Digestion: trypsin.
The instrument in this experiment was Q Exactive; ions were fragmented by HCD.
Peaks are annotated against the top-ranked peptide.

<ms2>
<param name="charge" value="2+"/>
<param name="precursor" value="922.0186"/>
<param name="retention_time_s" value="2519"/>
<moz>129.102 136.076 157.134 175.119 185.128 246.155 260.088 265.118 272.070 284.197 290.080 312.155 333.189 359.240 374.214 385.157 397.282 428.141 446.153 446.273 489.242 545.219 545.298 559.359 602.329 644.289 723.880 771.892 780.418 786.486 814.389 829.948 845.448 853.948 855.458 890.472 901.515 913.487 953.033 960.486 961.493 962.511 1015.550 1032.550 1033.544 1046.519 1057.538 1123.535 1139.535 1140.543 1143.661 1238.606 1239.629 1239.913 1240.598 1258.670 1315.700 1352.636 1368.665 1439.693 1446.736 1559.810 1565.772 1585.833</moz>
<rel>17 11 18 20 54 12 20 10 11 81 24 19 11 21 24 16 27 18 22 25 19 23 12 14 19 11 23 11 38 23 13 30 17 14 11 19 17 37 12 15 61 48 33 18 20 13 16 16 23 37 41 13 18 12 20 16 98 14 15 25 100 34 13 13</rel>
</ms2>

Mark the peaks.
| m/z | ion |
|---|---|
| 157.134 | a2 |
| 175.119 | y1 |
| 185.128 | b2 |
| 246.155 | y2 |
| 284.197 | b3 |
| 333.189 | y3 |
| 397.282 | b4 |
| 446.273 | y4 |
| 559.359 | y5 |
| 723.880 | y13^2 |
| 771.892 | y14-NH3^2 |
| 780.418 | y14^2 |
| 786.486 | y7 |
| 829.948 | y15^2 |
| 901.515 | y8 |
| 913.487 | prec-NH3^2 |
| 1015.550 | y9 |
| 1057.538 | b10 |
| 1143.661 | y10 |
| 1258.670 | y11 |
| 1315.700 | y12 |
| 1446.736 | y13 |
| 1559.810 | y14 |

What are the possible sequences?
#1 ALVIMGDKNDNLILSAR (confidence 0.90)